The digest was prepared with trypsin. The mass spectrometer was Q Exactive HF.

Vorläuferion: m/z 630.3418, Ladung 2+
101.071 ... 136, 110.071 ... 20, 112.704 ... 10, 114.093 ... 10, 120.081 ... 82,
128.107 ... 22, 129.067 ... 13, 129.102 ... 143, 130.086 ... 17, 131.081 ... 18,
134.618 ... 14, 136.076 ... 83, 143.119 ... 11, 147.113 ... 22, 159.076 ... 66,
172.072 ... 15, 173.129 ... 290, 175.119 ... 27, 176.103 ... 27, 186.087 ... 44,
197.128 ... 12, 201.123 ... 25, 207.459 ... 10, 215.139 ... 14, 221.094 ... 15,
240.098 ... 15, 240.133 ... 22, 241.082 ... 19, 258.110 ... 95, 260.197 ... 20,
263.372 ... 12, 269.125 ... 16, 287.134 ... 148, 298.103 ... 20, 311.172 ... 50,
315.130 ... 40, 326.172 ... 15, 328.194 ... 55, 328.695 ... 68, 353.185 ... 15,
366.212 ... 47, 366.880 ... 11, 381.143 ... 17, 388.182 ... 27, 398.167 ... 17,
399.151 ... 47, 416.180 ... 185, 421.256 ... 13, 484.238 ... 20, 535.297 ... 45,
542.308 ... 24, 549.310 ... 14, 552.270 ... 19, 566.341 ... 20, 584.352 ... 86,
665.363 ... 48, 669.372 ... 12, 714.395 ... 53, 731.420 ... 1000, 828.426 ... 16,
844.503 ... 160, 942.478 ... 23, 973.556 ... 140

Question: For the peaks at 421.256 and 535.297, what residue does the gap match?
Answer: The observed gap, 114.041, agrees with the residue mass of asparagine (N), 114.043.

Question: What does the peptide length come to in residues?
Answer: Its length is 11 residues.

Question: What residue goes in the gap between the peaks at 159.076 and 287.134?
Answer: The gap is 128.058, which matches glutamine (Q), residue mass 128.059.

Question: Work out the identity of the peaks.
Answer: {"101.071": "Q immonium", "120.081": "F immonium", "131.081": "a2", "159.076": "b2", "186.087": "internal GQ", "197.128": "internal PV", "240.098": "internal QE-18", "258.110": "internal QE", "269.125": "b3-18", "287.134": "b3", "311.172": "internal PVN", "315.130": "internal GQE", "366.212": "y6^2", "388.182": "a4", "398.167": "b4-18", "399.151": "b4-17", "416.180": "b4", "421.256": "y3", "535.297": "y4", "566.341": "internal PVNVR", "714.395": "y6-17", "731.420": "y6", "844.503": "y7"}

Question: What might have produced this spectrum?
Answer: TGQEIPVNVRF
How sure: 0.99

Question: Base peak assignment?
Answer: Identity of m/z 731.420: y6 - the last 6 residues (PVNVRF), charge 1+.

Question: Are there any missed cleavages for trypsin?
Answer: 1 missed: after R10.

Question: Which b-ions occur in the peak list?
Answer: b2, b3 and b4.